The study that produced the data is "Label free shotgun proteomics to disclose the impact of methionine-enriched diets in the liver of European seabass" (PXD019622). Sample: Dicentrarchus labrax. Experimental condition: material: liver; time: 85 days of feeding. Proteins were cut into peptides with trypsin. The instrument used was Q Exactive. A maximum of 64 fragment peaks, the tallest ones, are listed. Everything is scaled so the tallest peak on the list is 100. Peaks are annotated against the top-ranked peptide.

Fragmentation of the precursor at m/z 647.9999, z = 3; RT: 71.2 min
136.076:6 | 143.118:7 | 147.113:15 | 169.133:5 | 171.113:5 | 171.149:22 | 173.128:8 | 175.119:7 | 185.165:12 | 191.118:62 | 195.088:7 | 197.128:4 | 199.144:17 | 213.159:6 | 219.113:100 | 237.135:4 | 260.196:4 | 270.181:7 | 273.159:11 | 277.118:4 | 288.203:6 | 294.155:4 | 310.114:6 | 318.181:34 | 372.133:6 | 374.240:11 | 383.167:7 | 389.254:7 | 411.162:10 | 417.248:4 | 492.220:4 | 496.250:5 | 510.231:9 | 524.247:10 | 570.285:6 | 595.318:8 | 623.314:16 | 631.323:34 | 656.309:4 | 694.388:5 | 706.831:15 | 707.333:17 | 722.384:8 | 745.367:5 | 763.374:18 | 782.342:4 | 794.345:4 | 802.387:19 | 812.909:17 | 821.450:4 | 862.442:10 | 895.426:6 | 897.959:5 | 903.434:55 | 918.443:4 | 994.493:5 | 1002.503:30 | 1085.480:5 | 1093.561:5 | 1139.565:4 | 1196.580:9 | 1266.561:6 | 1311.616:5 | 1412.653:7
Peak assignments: 147.113 -> y1 | 260.196 -> y2 | 374.240 -> y4 | 631.323 -> y6 | 745.367 -> y7 | 802.387 -> y8 | 903.434 -> y9 | 1002.503 -> y10 | 1139.565 -> y11 | 570.285 -> y11²⁺ | 1196.580 -> y12 | 1311.616 -> y13 | 656.309 -> y13²⁺ | 1412.653 -> y14 | 706.831 -> y14²⁺ | 763.374 -> y15²⁺ | 812.909 -> y16²⁺ | 862.442 -> y17²⁺ | 897.959 -> y18²⁺ | 219.113 -> b2 | 318.181 -> b3 | 417.248 -> b4 | 191.118 -> a2 | 389.254 -> a4 | 143.118 -> internal AV-CO | 171.113 -> internal AV | 171.149 -> internal VV-CO | 185.165 -> internal VI-CO | 195.088 -> internal GH | 199.144 -> internal VV | 213.159 -> internal VI | 237.135 -> internal HV | 270.181 -> internal AVV | 294.155 -> internal GHV | 310.114 -> internal DGH | 372.133 -> internal NPC[Carbamidomethyl] | 411.162 -> internal TDGH | 707.333 -> y14²⁺+i
Proposed peptide: FAVVITDGHVTGNPC[Carbamidomethyl]GGIK
Conf.: very strong, 99%
Alternatives: none close
Mods: carbamidomethylation on C15 | Precursor mass error: +0.0 ppm | Intensity explained: 79% | Cleavages seen: 16 of 18 | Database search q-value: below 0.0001